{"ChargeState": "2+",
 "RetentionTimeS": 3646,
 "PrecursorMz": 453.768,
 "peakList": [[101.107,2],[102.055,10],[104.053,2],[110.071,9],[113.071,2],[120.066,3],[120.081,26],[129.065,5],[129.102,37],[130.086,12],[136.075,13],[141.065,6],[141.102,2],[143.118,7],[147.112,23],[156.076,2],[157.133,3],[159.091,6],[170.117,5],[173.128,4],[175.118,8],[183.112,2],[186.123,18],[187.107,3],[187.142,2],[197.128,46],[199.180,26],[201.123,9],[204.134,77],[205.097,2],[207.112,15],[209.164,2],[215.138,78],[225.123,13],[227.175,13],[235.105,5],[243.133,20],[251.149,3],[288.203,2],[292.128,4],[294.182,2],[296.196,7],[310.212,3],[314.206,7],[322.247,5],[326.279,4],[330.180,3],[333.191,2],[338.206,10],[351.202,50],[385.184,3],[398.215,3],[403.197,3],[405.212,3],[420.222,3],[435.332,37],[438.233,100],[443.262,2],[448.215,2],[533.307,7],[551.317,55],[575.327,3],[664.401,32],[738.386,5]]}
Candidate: ELLLSFGK - 99%
Theoretical neutral mass: 905.5222 Da; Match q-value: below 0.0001; Protein: Splicing factor U2AF 50 kDa subunit (U2af50, Q24562); Protein positions: 225-232; Precursor neutral mass: 905.521 Da; Residues the ladder does not order: E1-L2
Peak labels:
mz,ion
101.107,Imm-K
102.055,a1
120.081,Imm-F
129.102,y1-H2O
130.086,y1-NH3
147.112,y1
173.128,LS-CO internal
183.112,LS-H2O internal
186.123,y2-H2O
187.107,y2-NH3
199.180,LL-CO internal
201.123,LS internal
204.134,y2
205.097,FG internal
207.112,SF-CO internal
215.138,a2
225.123,b2-H2O
227.175,LL internal
235.105,SF internal
243.133,b2
292.128,SFG internal
296.196,LLS-H2O internal
314.206,LLS internal
333.191,y3-H2O
338.206,b3-H2O
351.202,y3
405.212,LSFG internal
420.222,y4-H2O
438.233,y4
533.307,y5-H2O
551.317,y5
664.401,y6

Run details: Sample from Drosophila melanogaster. The digesting enzyme was trypsin. Tandem mass spectra were obtained on Q Exactive by means of HCD fragmentation.